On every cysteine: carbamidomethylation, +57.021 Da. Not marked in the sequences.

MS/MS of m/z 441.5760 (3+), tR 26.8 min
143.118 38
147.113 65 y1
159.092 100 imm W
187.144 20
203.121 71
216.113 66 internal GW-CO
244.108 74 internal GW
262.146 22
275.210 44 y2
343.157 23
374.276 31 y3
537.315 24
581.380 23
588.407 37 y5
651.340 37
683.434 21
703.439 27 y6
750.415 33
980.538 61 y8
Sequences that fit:
1) VGWNYDTLVKK [0.99]
Chemical formula: C62H95N15O17
Calculated monoisotopic mass: 1321.7030 Da
Precursor error: +2.4 ppm
Share of listed intensity explained: 62%
Bonds covered: 6 of 10
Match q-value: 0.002

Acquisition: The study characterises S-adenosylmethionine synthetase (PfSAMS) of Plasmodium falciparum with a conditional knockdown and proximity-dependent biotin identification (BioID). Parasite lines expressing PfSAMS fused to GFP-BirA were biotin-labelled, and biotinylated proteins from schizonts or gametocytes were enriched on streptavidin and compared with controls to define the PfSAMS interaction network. Protein cleavage by trypsin. Acquired with HCD fragmentation.